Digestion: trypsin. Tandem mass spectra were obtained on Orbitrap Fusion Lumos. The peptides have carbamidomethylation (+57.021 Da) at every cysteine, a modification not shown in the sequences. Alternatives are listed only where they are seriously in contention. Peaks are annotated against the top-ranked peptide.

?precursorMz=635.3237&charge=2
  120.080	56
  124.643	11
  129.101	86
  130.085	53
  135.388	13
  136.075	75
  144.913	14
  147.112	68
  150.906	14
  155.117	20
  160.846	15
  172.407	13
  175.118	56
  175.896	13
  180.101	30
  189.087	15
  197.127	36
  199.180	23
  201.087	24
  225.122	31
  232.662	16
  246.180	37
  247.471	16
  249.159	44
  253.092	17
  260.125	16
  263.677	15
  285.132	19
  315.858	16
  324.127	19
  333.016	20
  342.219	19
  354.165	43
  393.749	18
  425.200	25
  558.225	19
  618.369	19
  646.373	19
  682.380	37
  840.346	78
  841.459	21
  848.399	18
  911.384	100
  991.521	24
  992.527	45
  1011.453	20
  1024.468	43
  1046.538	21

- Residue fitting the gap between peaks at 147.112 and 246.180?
  Spacing 99.068 -> valine (V), residue mass 99.068.

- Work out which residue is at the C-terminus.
  K, that is, lysine.

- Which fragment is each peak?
  129.101: y1-H2O | 130.085: y1-NH3 | 136.075: imm(Y) | 147.112: y1 | 197.127: a2 | 201.087: int. EA | 225.122: b2 | 246.180: y2 | 253.092: int. HD | 324.127: int. HDA | 354.165: b3 | 425.200: b4 | 682.380: y6 | 840.346: b7 | 911.384: b8 | 1024.468: b9

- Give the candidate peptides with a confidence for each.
  [Gln->pyro-Glu]-QLEAYHDAIVK
Certainty: 99%

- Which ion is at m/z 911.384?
  Ion b8 is the peak at m/z 911.384: the first 8 residues (QLEAYHDA), charge 1+.

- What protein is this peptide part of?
  Glutathione hydrolase proenzyme (Fjoh_4506, A5FBB1), residues 172 to 182.